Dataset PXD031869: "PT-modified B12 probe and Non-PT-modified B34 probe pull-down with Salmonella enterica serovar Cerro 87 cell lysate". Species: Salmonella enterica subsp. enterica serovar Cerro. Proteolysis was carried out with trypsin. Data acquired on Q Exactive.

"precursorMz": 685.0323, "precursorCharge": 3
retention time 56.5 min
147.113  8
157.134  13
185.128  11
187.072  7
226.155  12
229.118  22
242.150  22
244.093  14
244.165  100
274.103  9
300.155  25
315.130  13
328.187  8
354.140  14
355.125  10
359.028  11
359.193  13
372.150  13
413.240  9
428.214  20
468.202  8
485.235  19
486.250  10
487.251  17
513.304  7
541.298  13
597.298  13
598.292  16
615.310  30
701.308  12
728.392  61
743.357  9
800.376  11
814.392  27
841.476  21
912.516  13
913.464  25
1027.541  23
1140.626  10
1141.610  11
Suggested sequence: IADQISDAVLDAILQQDPK
Confidence in the match: 0.99
Modified residues: none
Monoisotopic mass: 2052.0739 Da
Precursor error: +0.6 ppm
Share of listed intensity explained: 86%
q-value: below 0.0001
Measured neutral mass: 2052.075 Da
Stretches of unproven order: I1-A2, S6-D7
Labelled peaks:
y2 244.165
y6 728.392
y5 615.310
b8 814.392
b9 913.464
b3 300.155
y9 1027.541
int. LD 229.118
int. QI 242.150
y7 841.476
b4 428.214
int. LQQD 485.235
y4 487.251
int. DQ 244.093
int. QQD 372.150
a2 157.134
y8 912.516
b5 541.298
y5-H2O 597.298
y3 359.193
int. ADQ 315.130
y2-H2O 226.155
b2 185.128
y10 1140.626
int. SDA 274.103
b7 743.357
int. LDAI 413.240
y1 147.113
int. VLD 328.187
a5 513.304
int. AD 187.072